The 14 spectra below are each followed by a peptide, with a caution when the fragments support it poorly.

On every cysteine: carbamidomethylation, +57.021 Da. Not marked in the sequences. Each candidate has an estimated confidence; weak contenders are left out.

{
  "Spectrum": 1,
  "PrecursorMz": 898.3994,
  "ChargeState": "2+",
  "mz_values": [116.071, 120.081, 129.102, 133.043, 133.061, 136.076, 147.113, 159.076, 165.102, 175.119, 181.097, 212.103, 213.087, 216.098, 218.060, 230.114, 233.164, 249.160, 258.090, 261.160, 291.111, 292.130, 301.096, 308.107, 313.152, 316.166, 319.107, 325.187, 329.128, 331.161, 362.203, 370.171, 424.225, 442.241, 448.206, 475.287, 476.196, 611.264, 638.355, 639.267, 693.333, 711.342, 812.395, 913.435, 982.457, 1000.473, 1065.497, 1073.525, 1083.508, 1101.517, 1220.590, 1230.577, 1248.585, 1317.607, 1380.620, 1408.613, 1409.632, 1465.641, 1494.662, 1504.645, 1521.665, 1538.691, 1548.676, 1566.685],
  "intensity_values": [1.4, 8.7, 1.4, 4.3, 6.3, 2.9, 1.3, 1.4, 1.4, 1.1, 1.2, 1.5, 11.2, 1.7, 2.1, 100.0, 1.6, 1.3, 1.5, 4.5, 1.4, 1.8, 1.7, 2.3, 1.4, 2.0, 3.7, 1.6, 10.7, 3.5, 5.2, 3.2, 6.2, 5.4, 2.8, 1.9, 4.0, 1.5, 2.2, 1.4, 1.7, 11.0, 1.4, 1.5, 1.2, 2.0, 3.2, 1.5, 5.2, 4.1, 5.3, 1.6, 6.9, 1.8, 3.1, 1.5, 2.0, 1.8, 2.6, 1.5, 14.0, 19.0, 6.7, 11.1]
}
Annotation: no assignments
Interpretation: unknown

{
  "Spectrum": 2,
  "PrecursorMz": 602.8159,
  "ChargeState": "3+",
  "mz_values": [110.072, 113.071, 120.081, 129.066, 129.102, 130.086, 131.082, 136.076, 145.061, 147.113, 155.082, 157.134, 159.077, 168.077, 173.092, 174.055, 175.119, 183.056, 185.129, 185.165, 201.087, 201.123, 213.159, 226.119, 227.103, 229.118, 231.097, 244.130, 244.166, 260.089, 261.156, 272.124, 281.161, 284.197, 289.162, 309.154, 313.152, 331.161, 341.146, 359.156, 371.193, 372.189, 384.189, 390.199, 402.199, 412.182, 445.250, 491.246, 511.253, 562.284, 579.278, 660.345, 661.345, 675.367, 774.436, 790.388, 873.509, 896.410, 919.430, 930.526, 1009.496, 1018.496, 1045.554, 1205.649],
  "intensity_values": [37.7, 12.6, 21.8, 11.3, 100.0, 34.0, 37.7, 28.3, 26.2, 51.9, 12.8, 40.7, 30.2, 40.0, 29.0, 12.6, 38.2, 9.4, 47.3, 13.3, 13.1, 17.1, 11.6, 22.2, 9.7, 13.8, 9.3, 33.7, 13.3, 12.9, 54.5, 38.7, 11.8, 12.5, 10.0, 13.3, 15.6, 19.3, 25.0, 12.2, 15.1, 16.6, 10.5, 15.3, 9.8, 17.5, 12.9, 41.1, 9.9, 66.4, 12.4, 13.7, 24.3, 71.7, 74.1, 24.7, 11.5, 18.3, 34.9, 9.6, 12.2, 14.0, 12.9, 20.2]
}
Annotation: no assignments
Interpretation: unidentified

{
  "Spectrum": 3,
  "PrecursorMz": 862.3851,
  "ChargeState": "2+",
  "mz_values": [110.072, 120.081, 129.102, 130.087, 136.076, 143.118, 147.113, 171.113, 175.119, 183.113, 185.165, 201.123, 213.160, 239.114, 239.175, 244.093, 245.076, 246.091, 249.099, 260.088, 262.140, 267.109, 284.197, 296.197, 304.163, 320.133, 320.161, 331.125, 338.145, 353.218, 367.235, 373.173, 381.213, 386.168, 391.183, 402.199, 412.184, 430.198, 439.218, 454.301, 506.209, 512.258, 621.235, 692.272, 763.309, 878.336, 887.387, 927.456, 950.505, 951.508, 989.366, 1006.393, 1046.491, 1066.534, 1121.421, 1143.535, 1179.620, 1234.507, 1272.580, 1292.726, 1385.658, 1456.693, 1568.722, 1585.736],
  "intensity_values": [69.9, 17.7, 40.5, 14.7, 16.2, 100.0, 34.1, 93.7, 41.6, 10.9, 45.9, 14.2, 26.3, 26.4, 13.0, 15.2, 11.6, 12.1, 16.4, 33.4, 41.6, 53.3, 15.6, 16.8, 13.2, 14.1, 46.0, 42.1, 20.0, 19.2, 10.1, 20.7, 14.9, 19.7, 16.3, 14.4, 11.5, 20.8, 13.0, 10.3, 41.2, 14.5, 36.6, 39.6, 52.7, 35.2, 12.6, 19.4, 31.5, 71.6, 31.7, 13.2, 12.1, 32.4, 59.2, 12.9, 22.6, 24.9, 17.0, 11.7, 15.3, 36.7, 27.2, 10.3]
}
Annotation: no assignments
Interpretation: none found

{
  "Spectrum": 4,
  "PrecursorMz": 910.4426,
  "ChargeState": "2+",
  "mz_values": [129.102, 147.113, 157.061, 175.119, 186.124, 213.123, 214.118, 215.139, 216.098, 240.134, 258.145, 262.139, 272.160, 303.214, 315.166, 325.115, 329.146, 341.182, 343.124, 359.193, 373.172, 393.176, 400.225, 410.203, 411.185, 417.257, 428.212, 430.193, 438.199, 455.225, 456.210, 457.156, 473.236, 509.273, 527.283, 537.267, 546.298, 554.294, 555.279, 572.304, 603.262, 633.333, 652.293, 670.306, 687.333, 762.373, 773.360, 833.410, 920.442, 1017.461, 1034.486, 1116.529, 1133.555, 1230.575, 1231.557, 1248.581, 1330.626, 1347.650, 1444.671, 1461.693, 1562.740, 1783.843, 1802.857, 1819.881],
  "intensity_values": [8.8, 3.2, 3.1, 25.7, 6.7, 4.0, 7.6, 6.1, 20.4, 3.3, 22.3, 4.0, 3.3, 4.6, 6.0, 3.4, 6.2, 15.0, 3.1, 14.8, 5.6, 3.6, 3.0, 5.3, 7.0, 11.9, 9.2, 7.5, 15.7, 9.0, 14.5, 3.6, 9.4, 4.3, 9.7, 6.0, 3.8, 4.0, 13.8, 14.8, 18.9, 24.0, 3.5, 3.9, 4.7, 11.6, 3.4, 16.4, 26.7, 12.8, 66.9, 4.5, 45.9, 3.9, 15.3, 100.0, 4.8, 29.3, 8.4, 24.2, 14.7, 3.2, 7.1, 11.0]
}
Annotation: no assignments
Interpretation: no reliable match

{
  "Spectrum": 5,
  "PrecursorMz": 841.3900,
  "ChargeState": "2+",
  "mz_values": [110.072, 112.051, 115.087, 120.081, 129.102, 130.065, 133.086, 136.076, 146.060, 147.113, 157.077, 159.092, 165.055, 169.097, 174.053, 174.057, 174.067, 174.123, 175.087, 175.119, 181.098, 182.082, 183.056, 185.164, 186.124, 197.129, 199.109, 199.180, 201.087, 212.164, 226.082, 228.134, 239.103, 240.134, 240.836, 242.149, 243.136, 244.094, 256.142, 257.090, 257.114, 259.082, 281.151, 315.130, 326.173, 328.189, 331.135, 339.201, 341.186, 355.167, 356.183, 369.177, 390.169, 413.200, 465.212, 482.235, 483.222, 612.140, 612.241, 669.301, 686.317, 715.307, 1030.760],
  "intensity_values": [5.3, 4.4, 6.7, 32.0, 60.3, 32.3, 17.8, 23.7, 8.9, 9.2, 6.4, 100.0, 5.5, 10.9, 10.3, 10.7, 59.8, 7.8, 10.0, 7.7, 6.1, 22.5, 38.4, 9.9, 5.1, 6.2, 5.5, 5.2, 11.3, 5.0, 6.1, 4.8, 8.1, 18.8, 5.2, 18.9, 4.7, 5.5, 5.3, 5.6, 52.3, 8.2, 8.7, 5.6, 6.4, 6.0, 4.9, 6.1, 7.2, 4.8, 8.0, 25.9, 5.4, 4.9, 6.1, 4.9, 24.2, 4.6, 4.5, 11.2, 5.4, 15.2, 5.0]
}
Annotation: no assignments
Interpretation: none found

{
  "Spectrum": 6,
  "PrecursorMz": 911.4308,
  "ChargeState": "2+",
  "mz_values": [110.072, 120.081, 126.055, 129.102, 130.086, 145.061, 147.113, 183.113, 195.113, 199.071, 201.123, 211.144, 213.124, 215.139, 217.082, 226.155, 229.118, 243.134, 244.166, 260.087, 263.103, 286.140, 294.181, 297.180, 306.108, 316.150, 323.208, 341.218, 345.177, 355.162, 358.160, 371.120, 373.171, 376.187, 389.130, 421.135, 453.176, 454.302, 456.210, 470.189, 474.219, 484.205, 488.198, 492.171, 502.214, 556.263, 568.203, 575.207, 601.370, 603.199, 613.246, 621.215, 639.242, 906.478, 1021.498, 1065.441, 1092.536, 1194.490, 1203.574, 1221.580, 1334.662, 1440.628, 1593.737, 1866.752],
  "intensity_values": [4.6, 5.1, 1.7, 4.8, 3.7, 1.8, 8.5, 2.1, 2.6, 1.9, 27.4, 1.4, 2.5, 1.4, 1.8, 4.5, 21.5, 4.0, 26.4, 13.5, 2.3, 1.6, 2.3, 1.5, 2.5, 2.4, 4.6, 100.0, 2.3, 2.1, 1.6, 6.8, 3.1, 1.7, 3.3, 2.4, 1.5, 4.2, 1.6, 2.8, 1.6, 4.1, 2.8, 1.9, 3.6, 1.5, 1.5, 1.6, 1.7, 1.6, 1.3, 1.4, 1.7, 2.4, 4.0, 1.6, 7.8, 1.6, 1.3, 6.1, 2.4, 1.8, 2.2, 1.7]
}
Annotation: no assignments
Interpretation: no confident match

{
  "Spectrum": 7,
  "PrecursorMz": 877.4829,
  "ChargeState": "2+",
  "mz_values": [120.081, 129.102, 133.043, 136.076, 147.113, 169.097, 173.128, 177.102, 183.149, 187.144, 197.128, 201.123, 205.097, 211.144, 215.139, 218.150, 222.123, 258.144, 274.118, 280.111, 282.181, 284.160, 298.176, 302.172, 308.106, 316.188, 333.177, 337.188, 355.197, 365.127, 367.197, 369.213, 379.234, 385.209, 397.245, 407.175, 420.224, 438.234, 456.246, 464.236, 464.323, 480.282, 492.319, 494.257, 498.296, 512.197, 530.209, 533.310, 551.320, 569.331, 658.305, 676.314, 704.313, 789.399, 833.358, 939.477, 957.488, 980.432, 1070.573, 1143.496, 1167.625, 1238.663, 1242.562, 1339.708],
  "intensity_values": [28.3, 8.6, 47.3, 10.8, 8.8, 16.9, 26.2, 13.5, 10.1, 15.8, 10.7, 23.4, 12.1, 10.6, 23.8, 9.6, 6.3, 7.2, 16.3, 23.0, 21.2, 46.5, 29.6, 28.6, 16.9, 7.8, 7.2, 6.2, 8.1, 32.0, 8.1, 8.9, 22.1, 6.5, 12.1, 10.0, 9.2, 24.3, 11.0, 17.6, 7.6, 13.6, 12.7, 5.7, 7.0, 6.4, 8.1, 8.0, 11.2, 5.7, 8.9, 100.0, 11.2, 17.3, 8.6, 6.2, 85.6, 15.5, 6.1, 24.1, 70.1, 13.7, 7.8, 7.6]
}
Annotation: no assignments
Interpretation: no reliable match

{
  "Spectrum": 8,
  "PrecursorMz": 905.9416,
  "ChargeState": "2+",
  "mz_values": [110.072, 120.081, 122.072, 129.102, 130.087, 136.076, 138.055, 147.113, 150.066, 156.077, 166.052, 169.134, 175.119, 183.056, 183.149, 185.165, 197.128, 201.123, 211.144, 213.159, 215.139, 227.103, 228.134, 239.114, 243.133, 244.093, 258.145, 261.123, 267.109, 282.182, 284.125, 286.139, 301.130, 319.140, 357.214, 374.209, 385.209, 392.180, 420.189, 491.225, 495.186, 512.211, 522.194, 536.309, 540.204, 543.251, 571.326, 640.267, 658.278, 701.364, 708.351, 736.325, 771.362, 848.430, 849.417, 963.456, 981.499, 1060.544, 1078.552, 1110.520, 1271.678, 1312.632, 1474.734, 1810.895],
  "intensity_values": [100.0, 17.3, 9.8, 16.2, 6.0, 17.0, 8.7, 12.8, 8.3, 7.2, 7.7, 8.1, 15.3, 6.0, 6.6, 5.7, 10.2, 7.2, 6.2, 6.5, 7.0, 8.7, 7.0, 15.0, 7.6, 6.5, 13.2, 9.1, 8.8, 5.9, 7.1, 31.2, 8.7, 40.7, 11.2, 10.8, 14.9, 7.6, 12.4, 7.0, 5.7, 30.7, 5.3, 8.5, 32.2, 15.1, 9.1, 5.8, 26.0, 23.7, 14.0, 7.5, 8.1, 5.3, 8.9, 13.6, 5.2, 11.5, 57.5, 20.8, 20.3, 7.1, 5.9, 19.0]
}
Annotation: no assignments
Interpretation: no peptide assigned

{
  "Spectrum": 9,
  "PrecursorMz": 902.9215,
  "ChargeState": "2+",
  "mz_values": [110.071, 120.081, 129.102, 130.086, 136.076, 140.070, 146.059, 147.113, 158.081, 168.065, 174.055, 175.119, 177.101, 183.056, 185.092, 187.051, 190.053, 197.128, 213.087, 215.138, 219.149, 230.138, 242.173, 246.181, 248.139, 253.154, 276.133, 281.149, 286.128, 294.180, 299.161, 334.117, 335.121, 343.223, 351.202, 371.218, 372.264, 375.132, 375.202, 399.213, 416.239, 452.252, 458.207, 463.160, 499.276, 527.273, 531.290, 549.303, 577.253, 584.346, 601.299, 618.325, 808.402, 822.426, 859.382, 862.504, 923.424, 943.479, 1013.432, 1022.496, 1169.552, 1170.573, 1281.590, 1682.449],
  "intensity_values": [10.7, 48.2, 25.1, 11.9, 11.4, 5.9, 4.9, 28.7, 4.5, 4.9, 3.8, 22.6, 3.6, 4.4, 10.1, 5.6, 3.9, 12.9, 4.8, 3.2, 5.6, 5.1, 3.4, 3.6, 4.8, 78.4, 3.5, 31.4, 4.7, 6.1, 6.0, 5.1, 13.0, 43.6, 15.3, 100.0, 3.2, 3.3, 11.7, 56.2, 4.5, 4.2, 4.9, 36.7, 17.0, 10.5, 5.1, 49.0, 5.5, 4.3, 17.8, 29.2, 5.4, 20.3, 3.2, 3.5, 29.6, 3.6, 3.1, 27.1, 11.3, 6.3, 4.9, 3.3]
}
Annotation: no assignments
Interpretation: not identified

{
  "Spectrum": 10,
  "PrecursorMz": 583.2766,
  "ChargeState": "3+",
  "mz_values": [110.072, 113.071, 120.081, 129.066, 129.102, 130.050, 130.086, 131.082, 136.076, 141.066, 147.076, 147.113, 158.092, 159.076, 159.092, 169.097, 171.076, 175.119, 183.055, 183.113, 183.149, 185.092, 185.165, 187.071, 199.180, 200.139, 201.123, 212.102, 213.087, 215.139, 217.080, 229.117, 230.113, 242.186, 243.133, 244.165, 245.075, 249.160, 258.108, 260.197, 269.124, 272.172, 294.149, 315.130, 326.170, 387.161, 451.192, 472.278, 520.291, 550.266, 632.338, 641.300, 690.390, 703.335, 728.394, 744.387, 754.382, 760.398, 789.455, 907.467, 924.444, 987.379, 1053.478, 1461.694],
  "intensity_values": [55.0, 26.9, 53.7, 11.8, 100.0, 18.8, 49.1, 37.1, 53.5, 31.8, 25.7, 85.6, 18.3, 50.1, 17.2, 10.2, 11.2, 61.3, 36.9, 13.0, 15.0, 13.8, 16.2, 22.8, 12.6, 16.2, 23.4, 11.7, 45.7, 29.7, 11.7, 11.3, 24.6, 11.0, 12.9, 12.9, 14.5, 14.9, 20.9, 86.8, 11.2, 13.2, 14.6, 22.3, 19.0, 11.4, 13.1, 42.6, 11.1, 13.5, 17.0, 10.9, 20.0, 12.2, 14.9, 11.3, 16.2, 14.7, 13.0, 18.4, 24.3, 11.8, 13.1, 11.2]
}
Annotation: y1 +K at 147.113; y2 +P at 244.165; y8 at 924.444; y9 +E at 1053.478; y1-H2O at 129.102; y1-NH3 at 130.086
Interpretation: EPNEPKEPNEPNEPK, likely

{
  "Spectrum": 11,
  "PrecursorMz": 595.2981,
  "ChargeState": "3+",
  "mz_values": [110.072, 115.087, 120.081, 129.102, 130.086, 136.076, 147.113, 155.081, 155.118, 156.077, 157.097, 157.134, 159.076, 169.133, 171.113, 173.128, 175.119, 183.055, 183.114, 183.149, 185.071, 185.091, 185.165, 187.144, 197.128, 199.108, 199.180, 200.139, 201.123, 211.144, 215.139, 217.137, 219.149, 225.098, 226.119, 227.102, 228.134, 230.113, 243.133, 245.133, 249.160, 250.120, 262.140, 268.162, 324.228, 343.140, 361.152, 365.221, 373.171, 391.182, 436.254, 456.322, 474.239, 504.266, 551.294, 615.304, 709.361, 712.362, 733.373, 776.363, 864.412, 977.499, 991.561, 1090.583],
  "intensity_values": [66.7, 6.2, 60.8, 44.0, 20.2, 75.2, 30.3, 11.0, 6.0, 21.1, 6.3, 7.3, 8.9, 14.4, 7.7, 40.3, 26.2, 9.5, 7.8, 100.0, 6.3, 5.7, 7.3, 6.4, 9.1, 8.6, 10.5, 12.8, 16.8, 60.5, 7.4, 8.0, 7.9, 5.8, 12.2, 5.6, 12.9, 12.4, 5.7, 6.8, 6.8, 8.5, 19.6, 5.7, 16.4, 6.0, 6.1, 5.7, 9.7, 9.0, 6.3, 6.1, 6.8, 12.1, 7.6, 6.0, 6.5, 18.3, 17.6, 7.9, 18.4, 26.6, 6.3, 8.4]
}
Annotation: no assignments
Interpretation: unknown

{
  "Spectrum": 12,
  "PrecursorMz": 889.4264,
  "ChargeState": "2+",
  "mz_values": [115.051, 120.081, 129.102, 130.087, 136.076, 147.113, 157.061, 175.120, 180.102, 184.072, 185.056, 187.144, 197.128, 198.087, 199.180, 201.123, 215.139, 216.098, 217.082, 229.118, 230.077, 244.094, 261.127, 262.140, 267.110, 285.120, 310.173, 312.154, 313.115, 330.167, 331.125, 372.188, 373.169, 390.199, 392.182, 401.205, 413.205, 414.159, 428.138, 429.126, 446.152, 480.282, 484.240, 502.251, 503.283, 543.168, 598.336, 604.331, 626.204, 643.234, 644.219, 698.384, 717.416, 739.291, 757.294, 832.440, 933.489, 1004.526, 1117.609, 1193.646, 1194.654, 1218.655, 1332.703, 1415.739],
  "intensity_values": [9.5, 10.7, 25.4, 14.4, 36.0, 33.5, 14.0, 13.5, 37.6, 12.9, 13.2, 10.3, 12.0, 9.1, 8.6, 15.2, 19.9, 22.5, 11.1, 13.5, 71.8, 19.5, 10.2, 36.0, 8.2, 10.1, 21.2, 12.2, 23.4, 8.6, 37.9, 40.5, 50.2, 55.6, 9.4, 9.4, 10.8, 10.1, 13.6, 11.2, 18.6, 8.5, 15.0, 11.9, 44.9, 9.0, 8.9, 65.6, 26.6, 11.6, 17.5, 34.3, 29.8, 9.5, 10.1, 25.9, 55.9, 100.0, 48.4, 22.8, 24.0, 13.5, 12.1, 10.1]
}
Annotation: no assignments
Interpretation: unknown

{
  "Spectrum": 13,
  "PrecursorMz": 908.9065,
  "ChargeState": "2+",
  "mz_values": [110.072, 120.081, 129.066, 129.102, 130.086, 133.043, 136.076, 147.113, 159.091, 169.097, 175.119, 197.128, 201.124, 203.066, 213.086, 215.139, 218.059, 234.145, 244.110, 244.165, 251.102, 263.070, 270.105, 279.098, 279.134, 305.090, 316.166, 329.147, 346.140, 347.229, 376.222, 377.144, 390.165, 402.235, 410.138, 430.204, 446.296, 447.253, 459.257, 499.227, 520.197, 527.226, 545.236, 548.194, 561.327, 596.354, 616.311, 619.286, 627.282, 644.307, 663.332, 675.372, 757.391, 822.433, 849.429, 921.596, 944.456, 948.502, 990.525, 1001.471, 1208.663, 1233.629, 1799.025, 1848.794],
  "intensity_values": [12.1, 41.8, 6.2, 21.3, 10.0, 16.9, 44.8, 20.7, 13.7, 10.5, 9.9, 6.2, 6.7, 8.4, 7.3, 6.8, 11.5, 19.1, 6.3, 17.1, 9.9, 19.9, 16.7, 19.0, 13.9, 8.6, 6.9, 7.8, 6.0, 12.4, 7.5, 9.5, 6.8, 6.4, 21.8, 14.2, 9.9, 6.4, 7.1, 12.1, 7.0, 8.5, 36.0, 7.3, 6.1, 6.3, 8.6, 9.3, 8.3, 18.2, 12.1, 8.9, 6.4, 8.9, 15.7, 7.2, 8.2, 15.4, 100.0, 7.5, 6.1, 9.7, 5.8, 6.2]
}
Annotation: no assignments
Interpretation: no peptide assigned

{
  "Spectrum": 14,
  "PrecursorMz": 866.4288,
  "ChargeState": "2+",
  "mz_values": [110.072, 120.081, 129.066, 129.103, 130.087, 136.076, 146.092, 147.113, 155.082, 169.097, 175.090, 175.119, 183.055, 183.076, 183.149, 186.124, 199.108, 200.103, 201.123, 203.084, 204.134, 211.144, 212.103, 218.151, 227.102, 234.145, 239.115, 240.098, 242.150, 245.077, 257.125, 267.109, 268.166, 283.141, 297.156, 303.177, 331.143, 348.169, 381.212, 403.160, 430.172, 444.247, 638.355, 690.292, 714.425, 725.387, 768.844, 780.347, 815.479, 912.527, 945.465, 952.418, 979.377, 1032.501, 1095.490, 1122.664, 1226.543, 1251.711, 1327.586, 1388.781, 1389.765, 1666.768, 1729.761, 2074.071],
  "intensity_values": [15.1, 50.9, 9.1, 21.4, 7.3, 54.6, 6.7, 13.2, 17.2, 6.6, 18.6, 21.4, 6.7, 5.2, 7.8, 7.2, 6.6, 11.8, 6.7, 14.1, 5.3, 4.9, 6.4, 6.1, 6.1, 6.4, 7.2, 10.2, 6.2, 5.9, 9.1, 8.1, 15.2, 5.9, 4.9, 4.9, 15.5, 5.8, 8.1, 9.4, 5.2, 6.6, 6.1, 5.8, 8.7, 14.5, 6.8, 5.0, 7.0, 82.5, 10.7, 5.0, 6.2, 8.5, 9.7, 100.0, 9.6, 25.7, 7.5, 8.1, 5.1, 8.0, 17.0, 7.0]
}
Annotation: no assignments
Interpretation: unidentified

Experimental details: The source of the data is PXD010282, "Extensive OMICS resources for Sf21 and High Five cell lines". Organisms in this study: Spodoptera frugiperda and Trichoplusia ni. Proteolytic enzyme: trypsin. The software merged each recognised isotope cluster into one peak at charge 1.